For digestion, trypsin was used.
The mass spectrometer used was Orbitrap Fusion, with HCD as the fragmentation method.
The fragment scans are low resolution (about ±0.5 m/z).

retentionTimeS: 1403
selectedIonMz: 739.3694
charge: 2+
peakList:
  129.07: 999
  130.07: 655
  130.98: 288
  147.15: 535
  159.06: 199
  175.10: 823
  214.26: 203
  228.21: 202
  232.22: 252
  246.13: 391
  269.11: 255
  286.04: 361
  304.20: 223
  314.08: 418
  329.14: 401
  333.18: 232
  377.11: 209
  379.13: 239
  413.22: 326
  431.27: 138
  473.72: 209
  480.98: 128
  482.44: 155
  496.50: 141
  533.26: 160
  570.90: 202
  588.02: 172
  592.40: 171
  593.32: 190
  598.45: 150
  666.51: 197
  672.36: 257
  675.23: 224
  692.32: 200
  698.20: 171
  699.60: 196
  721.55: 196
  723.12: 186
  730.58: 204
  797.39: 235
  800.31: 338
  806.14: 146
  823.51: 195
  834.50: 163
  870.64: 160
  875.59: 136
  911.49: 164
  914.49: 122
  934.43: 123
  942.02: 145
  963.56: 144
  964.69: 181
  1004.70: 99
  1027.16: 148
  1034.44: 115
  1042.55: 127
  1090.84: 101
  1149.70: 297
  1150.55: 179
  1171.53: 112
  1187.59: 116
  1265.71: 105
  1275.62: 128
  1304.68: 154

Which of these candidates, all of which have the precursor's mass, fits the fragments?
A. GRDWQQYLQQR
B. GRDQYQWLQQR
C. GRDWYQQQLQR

Answer: C
Matches (b and y ions) = 9 for A, 8 for B and 11 for C.

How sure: 0.98
Peak identities: 159.06 -> Imm-W | 175.10 -> y1 | 214.26 -> b2 | 286.04 -> y2-NH3 | 329.14 -> b3 | 482.44 -> y7^2 | 672.36 -> y5 | 730.58 -> precursor-H2O^2 | 800.31 -> y6 | 806.14 -> b6 | 934.43 -> b7 | 963.56 -> y7 | 1149.70 -> y8 | 1150.55 -> y8 13C